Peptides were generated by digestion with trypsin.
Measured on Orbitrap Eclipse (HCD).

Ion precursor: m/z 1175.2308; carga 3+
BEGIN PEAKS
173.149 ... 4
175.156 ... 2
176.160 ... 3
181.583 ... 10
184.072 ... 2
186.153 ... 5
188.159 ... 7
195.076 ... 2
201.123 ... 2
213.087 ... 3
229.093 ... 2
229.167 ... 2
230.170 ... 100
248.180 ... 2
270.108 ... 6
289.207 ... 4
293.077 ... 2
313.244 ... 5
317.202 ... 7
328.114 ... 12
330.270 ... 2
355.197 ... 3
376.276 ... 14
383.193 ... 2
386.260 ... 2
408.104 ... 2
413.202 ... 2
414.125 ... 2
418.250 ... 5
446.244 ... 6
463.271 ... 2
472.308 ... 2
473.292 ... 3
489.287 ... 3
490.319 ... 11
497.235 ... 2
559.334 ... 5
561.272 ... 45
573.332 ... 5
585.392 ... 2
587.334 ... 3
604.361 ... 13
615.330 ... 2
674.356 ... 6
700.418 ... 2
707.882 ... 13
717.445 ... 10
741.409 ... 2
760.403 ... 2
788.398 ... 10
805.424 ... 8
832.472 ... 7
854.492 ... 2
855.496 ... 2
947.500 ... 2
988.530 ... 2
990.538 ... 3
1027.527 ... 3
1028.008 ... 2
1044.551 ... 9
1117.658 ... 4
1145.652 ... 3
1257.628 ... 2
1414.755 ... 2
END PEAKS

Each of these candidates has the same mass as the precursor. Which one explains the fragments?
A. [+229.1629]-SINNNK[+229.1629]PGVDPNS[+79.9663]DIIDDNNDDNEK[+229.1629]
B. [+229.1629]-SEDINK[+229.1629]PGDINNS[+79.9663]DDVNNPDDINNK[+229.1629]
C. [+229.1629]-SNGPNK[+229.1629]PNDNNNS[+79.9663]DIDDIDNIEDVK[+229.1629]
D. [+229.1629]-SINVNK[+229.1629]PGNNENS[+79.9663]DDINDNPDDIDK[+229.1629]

Option B. Count the b and y ions that match: 2 for A, 16 for B, 2 for C and 2 for D.

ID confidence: 0.99
Ion assignments:
internal PD	213.087
internal NN	229.093
whole tag	230.170
internal PGD	270.108
a1	289.207
b1	317.202
internal PDD	328.114
y1	376.276
internal PGDI	383.193
a2	418.250
b2	446.244
y2-H2O	472.308
y2-NH3	473.292
y2	490.319
internal PGDIN	497.235
b3	561.272
b6++	573.332
internal INK[+229.1629]	585.392
y3-NH3	587.334
y3	604.361
b4	674.356
y4-NH3	700.418
b9++	707.882
y4	717.445
a5	760.403
b5	788.398
y5	832.472
y6	947.500
y7-NH3	1027.527
b15-H3PO4++	1028.008
y7	1044.551
a6	1117.658
b6	1145.652
b9	1414.755